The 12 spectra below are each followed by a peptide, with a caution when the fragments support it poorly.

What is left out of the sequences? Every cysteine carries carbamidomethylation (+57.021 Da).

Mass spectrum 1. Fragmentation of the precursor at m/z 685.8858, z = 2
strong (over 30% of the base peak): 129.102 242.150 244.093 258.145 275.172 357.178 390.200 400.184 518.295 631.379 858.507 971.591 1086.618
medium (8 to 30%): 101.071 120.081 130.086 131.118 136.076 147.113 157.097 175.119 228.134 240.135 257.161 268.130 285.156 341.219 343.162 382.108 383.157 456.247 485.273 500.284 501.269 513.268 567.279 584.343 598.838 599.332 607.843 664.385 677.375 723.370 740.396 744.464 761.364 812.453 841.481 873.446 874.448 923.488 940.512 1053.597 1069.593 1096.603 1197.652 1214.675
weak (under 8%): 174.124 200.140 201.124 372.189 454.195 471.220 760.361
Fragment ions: y1 (147.113), y2 (275.172), y3 (390.200), y4 (518.295), y5 (631.379), y6 (744.464), y7 (858.507), y8 (971.591), y9 (1086.618), y1-H2O (129.102), y1-NH3 (130.086), y2-H2O (257.161), y2-NH3 (258.145), y3-H2O (372.189), y4-H2O (500.284), y4-NH3 (501.269), y7-NH3 (841.481), y9-NH3 (1069.593), y10-H2O (1197.652), y10-H2O 2+ (599.332), parent-NH3 2+ (677.375), IN-CO internal (200.140), IN internal (228.134), DQ internal (244.093), INL internal (341.219), DIN internal (343.162), DINL internal (456.247), IKDQ internal (485.273), immonium Q (101.071)
Best hit: [+42.0106]-LQ[+0.9840]DINLIKDQK
Probability: 0.75
Alternatives: [+42.0106]-LQDINLIKDQK at M+1 - 0.15
Observed mass: 1369.757 Da

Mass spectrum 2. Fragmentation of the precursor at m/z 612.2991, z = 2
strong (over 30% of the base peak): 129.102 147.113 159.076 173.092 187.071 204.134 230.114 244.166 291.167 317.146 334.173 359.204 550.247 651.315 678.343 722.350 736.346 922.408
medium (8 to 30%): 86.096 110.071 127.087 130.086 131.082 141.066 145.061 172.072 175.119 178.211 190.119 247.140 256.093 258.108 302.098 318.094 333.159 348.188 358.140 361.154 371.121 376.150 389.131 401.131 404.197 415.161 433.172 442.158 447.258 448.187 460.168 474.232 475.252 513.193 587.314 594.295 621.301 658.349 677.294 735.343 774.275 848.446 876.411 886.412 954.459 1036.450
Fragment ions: y1 (147.113), y2 (204.134), y3 (291.167), y4 (348.188), y6 (550.247), y7 (678.343), y9 (848.446), y10 2+ (475.252), b3 (376.150), b4 (433.172), b8 (876.411), y1-H2O (129.102), y1-NH3 (130.086), b3-H2O (358.140), b4-H2O (415.161), immonium L/I (86.096)
Best hit: [-18.0106]-EYTGIKSDGSGK
Probability: 0.99
Alternatives: nothing close
Calculated monoisotopic mass: 1222.5830 Da; Cleavages seen: 9 of 11; Observed mass: 1222.584 Da; Residues whose order the peaks leave open: E1-Y2, S7-D8

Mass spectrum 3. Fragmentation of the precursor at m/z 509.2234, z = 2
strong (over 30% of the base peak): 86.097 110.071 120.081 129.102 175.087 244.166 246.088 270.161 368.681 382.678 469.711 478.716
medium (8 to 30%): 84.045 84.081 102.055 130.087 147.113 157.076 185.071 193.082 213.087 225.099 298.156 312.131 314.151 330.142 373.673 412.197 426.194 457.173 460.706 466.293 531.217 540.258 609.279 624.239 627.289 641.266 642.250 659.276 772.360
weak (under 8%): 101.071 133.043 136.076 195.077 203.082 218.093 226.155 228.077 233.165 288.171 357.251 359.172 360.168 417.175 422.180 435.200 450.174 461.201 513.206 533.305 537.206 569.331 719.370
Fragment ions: y2 (193.082), y3 (330.142), y4 (417.175), y5 (531.217), y6 (659.276), y7 (772.360), y3-H2O (312.131), y5-H2O (513.206), y6-H2O (641.266), y6-NH3 (642.250), immonium Q-NH3 (84.045), immonium L/I (86.097), immonium Q (101.071), immonium H (110.071)
Best hit: [+42.0106]-W[+15.9949]IQNSHSS at M+1
Probability: 0.90
Alternatives: nothing close
Calculated monoisotopic mass: 1015.4359 Da; Cleavages seen: 6 of 7; Observed mass: 1016.432 Da (M+1 peak); Residues whose order the peaks leave open: none

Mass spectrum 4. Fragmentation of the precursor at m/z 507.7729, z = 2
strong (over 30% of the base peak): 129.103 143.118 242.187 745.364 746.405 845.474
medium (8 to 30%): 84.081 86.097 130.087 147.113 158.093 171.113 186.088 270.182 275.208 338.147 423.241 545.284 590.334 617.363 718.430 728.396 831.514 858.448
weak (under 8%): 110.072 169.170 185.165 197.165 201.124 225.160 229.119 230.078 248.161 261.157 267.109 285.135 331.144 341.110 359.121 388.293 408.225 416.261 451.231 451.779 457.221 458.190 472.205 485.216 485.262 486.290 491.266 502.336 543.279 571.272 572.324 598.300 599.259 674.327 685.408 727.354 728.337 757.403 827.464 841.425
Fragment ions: y1 (147.113), y2 (261.157), y3 (408.225), y4 (545.284), y5 (674.327), y6 (745.364), y7 (858.448), y1-H2O (129.103), y1-NH3 (130.087), y6-H2O (727.354), y6-NH3 (728.337), y7-NH3 (841.425), immonium K-NH3 (84.081), immonium L/I (86.097), immonium H (110.072)
Best hit: [+42.0106]-ILAEHFNK at M+1
Probability: 0.90
Alternatives: nothing close
Calculated monoisotopic mass: 1012.5342 Da; Cleavages seen: 7 of 7; Observed mass: 1013.531 Da (M+1 peak); Residues whose order the peaks leave open: none

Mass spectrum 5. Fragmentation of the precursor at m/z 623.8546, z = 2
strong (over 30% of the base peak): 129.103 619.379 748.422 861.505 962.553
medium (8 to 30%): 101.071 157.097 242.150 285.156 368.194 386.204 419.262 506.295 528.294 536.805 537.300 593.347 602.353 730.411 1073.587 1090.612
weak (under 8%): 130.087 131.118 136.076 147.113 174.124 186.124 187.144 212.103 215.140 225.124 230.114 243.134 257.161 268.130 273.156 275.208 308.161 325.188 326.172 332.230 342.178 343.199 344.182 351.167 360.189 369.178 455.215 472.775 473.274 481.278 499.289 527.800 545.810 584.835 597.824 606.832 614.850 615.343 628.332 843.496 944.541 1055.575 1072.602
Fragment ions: y1 (147.113), y2 (275.208), y3 (332.230), y4 (419.262), y5 (506.295), y6 (619.379), y7 (748.422), y8 (861.505), y9 (962.553), y10 (1090.612), y10 2+ (545.810), y1-H2O (129.103), y1-NH3 (130.087), y6-NH3 (602.353), y7-H2O (730.411), y8-H2O (843.496), y9-H2O (944.541), y9-H2O 2+ (472.775), y10-H2O (1072.602), y10-NH3 (1073.587), y10-H2O 2+ (536.805), y10-NH3 2+ (537.300), parent-NH3 2+ (614.850), GK internal (186.124), TL-CO internal (187.144), QT-H2O internal (212.103), TL internal (215.140), LE-H2O internal (225.124), QT internal (230.114), LE internal (243.134), SGK internal (273.156), QTL-H2O internal (325.188), TLE-H2O internal (326.172), QTL internal (343.199), TLE internal (344.182), SSGK internal (360.189), immonium Q (101.071), y9-H2O 2+ isotope (473.274), parent-NH3 2+ isotope (615.343)
Best hit: [+42.0106]-LQTLELSSGKK at M+1
Probability: 0.80
Alternatives: [+42.0106]-LQ[+0.9840]TLELSSGKK - 0.05
Observed mass: 1245.695 Da (M+1 peak)

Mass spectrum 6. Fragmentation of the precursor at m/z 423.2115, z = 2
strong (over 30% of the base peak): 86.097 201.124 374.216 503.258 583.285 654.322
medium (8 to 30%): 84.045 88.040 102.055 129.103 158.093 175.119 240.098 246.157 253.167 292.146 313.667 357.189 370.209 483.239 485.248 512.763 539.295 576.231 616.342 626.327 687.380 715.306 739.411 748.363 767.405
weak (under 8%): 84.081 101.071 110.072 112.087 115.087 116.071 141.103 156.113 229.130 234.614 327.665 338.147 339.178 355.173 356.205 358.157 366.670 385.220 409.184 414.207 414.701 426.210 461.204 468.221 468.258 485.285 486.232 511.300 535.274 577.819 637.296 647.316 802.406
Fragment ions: y1 (175.119), y2 (246.157), y3 (374.216), y4 (503.258), y5 (616.342), y6 (687.380), y1-NH3 (158.093), y2-NH3 (229.130), y3-H2O (356.205), y3-NH3 (357.189), y4-H2O (485.248), y4-NH3 (486.232), immonium E-H2O (84.045), immonium L/I (86.097), immonium D (88.040), immonium Q (101.071), immonium E (102.055), immonium R-NH3 (112.087)
Best hit: [+42.0106]-DALEQAR at M+1
Probability: 0.99
Alternatives: nothing close
Calculated monoisotopic mass: 843.4086 Da; Cleavages seen: 6 of 6; Observed mass: 844.408 Da (M+1 peak); Residues whose order the peaks leave open: none

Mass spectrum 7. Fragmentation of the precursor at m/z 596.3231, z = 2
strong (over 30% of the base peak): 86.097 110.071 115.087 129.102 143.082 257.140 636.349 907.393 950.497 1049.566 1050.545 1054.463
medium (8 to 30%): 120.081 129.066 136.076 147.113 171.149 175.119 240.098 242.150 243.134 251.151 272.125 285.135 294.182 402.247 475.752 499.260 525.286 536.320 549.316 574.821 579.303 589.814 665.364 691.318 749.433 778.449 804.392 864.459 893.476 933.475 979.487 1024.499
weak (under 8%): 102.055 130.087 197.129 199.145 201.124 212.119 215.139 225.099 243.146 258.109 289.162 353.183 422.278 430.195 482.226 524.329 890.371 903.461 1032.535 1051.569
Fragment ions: y1 (147.113), y2 (294.182), y3 (422.278), y4 (536.320), y5 (665.364), y6 (778.449), y7 (893.476), y8 (950.497), y8 2+ (475.752), y9 (1049.566), y9 2+ (525.286), y1-H2O (129.102), y1-NH3 (130.087), y8-NH3 (933.475), y9-NH3 (1032.535), VGD internal (272.125), immonium L/I (86.097), immonium E (102.055), immonium F (120.081)
Best hit: [+42.0106]-VVGDIENKFK at M+1
Probability: 0.99
Alternatives: nothing close
Calculated monoisotopic mass: 1189.6343 Da; Cleavages seen: 9 of 9; Observed mass: 1190.632 Da (M+1 peak); Residues whose order the peaks leave open: none

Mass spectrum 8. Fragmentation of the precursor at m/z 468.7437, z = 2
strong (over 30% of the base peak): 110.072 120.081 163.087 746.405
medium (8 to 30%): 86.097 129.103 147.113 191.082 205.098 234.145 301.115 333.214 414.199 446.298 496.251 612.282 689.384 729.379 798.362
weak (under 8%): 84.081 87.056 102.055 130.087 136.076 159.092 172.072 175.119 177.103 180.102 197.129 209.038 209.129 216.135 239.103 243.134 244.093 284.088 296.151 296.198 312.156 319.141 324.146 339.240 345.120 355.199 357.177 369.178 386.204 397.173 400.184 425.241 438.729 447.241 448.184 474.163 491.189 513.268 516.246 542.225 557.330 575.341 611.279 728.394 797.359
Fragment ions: y1 (147.113), y2 (234.145), y3 (333.214), y4 (446.298), y5 (575.341), y6 (689.384), y7 (746.405), y1-H2O (129.103), y1-NH3 (130.087), y2-H2O (216.135), y5-H2O (557.330), y7-H2O (728.394), y7-NH3 (729.379), GN internal (172.072), EI internal (243.134), NE internal (244.093), GNE internal (301.115), NEI internal (357.177), GNEI internal (414.199), immonium K-NH3 (84.081), immonium L/I (86.097), immonium N (87.056), immonium E (102.055), immonium F (120.081)
Best hit: [+42.0106]-FGNEIVSK at M+1
Probability: 0.90
Alternatives: nothing close
Calculated monoisotopic mass: 934.4760 Da; Cleavages seen: 7 of 7; Observed mass: 935.473 Da (M+1 peak); Residues whose order the peaks leave open: none

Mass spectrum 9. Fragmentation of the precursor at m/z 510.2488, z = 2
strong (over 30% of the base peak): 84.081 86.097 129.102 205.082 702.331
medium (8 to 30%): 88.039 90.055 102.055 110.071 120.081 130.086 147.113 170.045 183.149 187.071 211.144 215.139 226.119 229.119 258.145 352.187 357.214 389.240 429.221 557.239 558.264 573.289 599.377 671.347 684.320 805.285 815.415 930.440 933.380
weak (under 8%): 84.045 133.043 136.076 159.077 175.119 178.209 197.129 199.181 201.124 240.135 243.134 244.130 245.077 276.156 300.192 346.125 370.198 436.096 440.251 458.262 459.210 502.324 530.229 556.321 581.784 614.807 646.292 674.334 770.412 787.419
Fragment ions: no ion series assigned
Best hit: no peptide assigned
Observed mass: 1018.483 Da

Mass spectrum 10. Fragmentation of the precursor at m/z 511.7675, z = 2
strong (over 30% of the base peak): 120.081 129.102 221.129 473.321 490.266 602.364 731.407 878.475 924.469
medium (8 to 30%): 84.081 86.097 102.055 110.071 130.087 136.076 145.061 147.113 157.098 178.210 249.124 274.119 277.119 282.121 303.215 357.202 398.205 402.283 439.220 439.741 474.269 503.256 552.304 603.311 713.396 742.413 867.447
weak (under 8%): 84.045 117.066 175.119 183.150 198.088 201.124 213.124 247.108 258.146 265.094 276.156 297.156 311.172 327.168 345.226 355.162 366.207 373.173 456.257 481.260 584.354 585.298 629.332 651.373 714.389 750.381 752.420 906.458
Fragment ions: y1 (147.113), y2 (303.215), y3 (402.283), y4 (473.321), y5 (602.364), y6 (731.407), y6 2+ (366.207), y7 (878.475), y7 2+ (439.741), y1-H2O (129.102), y1-NH3 (130.087), y5-H2O (584.354), y6-H2O (713.396), y6-H2O 2+ (357.202), FE-CO internal (249.124), FE internal (277.119), EAVR internal (456.257), immonium E-H2O (84.045), immonium K-NH3 (84.081), immonium E (102.055), immonium F (120.081), y6-H2O isotope (714.389)
Best hit: [+42.0106]-TFEEAVRK at M+1
Probability: 0.90
Alternatives: nothing close
Calculated monoisotopic mass: 1020.5240 Da; Cleavages seen: 7 of 7; Observed mass: 1021.520 Da (M+1 peak); Residues whose order the peaks leave open: none

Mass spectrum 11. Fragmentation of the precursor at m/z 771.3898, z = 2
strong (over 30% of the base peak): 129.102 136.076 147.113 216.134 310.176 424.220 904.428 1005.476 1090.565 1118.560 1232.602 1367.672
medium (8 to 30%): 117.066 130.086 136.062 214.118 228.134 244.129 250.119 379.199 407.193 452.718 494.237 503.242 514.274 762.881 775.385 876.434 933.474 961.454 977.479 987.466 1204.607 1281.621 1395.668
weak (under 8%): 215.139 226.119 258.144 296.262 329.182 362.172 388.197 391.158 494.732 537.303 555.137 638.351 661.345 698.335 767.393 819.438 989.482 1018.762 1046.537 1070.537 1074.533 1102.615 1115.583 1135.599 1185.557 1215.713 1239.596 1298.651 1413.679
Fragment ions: no ion series assigned
Best hit: no peptide assigned
Observed mass: 1540.765 Da

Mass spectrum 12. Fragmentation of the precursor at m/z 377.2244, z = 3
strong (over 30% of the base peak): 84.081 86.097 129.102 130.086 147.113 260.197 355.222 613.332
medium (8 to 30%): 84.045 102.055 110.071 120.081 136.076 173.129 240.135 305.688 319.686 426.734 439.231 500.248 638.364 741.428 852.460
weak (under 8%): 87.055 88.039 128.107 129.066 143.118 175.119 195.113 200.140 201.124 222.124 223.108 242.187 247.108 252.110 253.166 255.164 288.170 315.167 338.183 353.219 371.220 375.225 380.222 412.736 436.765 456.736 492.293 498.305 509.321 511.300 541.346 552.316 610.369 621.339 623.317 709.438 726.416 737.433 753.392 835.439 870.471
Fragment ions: y1 (147.113), y2 (260.197), b4 (498.305), b5 (613.332), b6 (741.428), b6 2+ (371.220), b7 (870.471), y1-H2O (129.102), y1-NH3 (130.086), y2-H2O (242.187), b7-H2O (852.460), b7-H2O 2+ (426.734), immonium E-H2O (84.045), immonium K-NH3 (84.081), immonium L/I (86.097), immonium E (102.055)
Best hit: QIQKN[+0.9840]KEIK
Probability: 0.90
Alternatives: QIQ[+0.9840]KNKEIK - 0.05
Calculated monoisotopic mass: 1128.6503 Da; Cleavages seen: 5 of 8; Observed mass: 1128.651 Da; Residues whose order the peaks leave open: Q1-K4

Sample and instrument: Derived from Borreliella burgdorferi.